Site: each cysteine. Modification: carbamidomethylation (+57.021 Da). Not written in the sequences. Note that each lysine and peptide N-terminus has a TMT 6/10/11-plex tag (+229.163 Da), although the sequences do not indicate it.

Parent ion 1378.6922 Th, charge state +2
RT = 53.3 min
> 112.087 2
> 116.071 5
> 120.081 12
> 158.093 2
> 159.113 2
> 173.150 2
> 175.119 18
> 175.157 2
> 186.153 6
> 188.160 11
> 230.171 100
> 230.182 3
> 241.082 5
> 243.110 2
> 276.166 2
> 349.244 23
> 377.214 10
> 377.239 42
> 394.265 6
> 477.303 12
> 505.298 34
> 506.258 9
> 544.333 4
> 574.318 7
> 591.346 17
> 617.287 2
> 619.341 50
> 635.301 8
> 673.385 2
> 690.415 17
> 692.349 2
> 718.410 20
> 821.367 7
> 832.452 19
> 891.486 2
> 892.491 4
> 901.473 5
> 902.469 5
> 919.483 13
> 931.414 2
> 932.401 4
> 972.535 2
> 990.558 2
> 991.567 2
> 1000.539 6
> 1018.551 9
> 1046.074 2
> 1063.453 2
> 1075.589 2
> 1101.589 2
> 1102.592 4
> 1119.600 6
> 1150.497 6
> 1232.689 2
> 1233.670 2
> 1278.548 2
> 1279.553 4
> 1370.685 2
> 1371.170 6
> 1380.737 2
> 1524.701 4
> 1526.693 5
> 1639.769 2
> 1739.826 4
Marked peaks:
175.119,y1 +R
276.166,y2 +T
377.214,y3 +T
506.258,y4 +E
635.301,y5 +E
821.367,y7 +GE
1150.497,y10 +SNQ
1278.548,y11 +Q
1524.701,y13 +FV
377.239,b1 +F
505.298,b2 +Q
619.341,b3 +N
718.410,b4 +V
832.452,b5 +N
919.483,b6 +S
1018.551,b7 +V
1119.600,b8 +T
1232.689,b9 +L
158.093,y1-NH3
617.287,y5-H2O
931.414,y8-H2O
932.401,y8-NH3
901.473,b6-H2O
1000.539,b7-H2O
1101.589,b8-H2O
349.244,a1
477.303,a2
591.346,a3
690.415,a4
891.486,a6
990.558,a7
243.110,internal QN
112.087,imm R-NH3
120.081,imm F
230.171,intact tag
902.469,b6-H2O 13C
Best match: FQNVNSVTLFVQSNQGEEETTR
Estimated confidence: near certain, 99%
Modified residues: only the fixed ones | Calculated monoisotopic mass: 2755.3616 Da | Intensity explained: 82% | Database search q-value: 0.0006 | Protein's organism: Mus musculus | Order taken from the database: F10-V11, S13-Q15, G16-E17

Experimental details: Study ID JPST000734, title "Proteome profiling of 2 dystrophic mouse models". Species sampled: Mus musculus. Conditions of this sample: strain: C57BL/6 background; material: tibialis anterior muscle; health: mixed: healthy and Duchenne muscular dystrophy models; time: 16 weeks of age; multiplexed genotypes: wild type, mdx, mdx52 (3 mice each); fraction: IEF fraction 39. Peptides were generated by digestion with trypsin. MS instrument: Q Exactive | fragmentation: HCD.